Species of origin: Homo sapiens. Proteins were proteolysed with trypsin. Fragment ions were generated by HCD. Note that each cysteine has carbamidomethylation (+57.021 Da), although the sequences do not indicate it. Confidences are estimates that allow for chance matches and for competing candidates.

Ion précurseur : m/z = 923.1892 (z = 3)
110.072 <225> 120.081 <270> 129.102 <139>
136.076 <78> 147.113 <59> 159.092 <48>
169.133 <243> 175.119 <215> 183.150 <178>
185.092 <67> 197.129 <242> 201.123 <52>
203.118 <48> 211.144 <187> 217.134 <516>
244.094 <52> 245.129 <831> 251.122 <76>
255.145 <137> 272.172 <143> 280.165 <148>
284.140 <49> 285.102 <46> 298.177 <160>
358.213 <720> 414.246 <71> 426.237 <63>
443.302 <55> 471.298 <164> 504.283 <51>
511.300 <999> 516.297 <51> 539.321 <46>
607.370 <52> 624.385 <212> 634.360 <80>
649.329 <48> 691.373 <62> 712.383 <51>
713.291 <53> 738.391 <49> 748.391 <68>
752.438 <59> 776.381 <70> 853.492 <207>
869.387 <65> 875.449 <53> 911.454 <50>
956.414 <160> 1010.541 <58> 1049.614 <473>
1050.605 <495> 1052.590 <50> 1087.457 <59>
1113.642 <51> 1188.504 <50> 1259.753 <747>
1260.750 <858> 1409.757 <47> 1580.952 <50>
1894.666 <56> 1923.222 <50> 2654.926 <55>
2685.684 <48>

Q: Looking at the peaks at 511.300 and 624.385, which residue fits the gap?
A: The distance between the peaks is 113.085, which fits the residue mass of leucine or isoleucine (L/I), 113.084.

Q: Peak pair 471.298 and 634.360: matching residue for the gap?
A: A residue mass of 163.063, that of tyrosine (Y), matches the observed gap of 163.062.

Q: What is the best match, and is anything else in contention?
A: {"PFLLYVALAHM[Oxidation]HVPLPVTQLPAAPR": "99%"}

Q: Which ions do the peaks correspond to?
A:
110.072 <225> [imm. H] 120.081 <270> [imm. F] 129.102 <139> [?]
136.076 <78> [imm. Y] 147.113 <59> [?] 159.092 <48> [?]
169.133 <243> [internal VP-CO] 175.119 <215> [y_1] 183.150 <178> [internal PL-CO]
185.092 <67> [?] 197.129 <242> [internal VP] 201.123 <52> [internal VT]
203.118 <48> [?] 211.144 <187> [internal PL] 217.134 <516> [a_2]
244.094 <52> [?] 245.129 <831> [b_2] 251.122 <76> [?]
255.145 <137> [y_2-NH3] 272.172 <143> [y_2] 280.165 <148> [internal PVT-H2O]
284.140 <49> [?] 285.102 <46> [internal HM[Oxidation]] 298.177 <160> [internal PVT]
358.213 <720> [b_3] 414.246 <71> [y_4] 426.237 <63> [internal PVTQ]
443.302 <55> [a_4] 471.298 <164> [b_4] 504.283 <51> [?]
511.300 <999> [y_5] 516.297 <51> [?] 539.321 <46> [internal PVTQL]
607.370 <52> [?] 624.385 <212> [y_6] 634.360 <80> [b_5]
649.329 <48> [?] 691.373 <62> [?] 712.383 <51> [?]
713.291 <53> [?] 738.391 <49> [?] 748.391 <68> [?]
752.438 <59> [y_7] 776.381 <70> [?] 853.492 <207> [y_8]
869.387 <65> [?] 875.449 <53> [?] 911.454 <50> [?]
956.414 <160> [?] 1010.541 <58> [?] 1049.614 <473> [y_10]
1050.605 <495> [?] 1052.590 <50> [?] 1087.457 <59> [?]
1113.642 <51> [?] 1188.504 <50> [?] 1259.753 <747> [y_12]
1260.750 <858> [y_12 13C] 1409.757 <47> [?] 1580.952 <50> [?]
1894.666 <56> [?] 1923.222 <50> [?] 2654.926 <55> [?]
2685.684 <48> [?]

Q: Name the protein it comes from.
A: Arylsulfatase G (ARSG, Q96EG1), residues 240 to 264.